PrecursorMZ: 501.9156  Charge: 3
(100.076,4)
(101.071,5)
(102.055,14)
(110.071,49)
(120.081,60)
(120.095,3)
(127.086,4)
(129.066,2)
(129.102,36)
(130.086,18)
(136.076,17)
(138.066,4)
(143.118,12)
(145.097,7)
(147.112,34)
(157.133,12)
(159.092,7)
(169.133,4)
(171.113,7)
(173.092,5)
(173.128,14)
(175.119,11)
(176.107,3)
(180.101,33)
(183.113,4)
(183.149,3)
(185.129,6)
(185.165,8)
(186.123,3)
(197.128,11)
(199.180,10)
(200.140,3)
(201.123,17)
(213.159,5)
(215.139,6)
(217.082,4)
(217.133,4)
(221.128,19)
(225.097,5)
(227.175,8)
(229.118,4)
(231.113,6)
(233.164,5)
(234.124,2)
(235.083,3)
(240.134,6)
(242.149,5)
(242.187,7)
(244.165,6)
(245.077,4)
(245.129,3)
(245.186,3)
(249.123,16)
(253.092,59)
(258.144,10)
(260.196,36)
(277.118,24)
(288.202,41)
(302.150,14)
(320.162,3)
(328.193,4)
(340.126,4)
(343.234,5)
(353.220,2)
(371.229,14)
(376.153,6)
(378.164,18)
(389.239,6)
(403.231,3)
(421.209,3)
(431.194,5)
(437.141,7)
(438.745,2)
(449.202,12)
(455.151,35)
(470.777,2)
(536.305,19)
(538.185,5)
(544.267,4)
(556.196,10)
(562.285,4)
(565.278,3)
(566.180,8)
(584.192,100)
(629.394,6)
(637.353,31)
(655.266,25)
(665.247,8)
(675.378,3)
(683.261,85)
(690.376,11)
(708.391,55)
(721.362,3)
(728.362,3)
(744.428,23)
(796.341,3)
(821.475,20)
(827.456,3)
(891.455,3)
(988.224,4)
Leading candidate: HDSDEVLATFELK (possible); alternatively HDSDEVIATFELK (possible)
These differ only by I and L, which have the same mass.
Peaks accounted for (best match):
y1	147.112
y2	260.196
y3	389.239
y4	536.305
y5	637.353
y6	708.391
y7	821.475
b2	253.092
b3	340.126
b4	455.151
b5	584.192
b6	683.261
b7	796.341
y1-H2O	129.102
y1-NH3	130.086
y2-H2O	242.187
y3-H2O	371.229
y6-H2O	690.376
b2-H2O	235.083
b4-H2O	437.141
b5-H2O	566.180
b6-H2O	665.247
a2	225.097
a5	556.196
a6	655.266
int. AT-CO	145.097
int. LA-CO	157.133
int. AT	173.092
int. LA	185.129
int. VL-CO	185.165
int. EV-CO	201.123
int. VL	213.159
int. DE-CO	217.082
int. TF-CO	221.128
int. EV	229.118
int. TF-H2O	231.113
int. DE	245.077
int. TF	249.123
int. FE	277.118
int. ATF-H2O	302.150
int. ATF	320.162
int. TFE	378.164
int. ATFE	449.202
immonium E	102.055
immonium H	110.071
immonium F	120.081

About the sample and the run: Cleaved with trypsin. Mass spectrometer: Q Exactive. Peaks come from MaxQuant's processed lists, in which most multiply charged fragments are given as 1+.